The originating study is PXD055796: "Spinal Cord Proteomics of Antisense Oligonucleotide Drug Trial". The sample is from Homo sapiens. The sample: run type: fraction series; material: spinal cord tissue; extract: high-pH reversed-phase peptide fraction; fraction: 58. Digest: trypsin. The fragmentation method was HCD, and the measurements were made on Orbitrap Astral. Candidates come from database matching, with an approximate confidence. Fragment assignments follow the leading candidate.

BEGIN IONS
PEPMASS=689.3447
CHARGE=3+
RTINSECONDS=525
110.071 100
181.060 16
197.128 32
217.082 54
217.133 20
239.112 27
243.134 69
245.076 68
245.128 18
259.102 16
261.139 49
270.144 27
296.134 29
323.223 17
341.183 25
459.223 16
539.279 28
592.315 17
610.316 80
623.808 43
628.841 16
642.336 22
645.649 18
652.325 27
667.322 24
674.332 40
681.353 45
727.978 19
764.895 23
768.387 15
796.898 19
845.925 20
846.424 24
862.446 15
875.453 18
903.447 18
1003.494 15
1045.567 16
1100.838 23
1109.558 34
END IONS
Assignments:
imm. H 110.071
internal DE-CO 217.082
internal PF-CO 217.133
internal HT 239.112
y(2)-H2O 243.134
internal DE 245.076
internal PF 245.128
internal SGN 259.102
y(2) 261.139
internal GHT 296.134
internal PFVD 459.223
b(2) 539.279
b(3)-H2O 592.315
b(3) 610.316
b(10) 2+ 623.808
b(11) 2+ 674.332
b(4) 681.353
b(5) 768.387
b(14) 2+ 845.925
b(14) 2+ 13C 846.424
b(7)-CH4SO 875.453
b(15) 2+ 903.447
b(9) 1109.558
Rank 1: [+304.2071]-SM[+15.9949]AASGNLGHTPFVDEL, 0.99
Formula: C83[13C]7H141N21[15N]2O30S
Precursor mass error: +0.6 ppm
Explained intensity: 71%
Organism: Homo sapiens
Neutral mass: 2065.012 Da
Residues the ladder does not order: S1-M2, G6-G9, P12-V14, E16-L17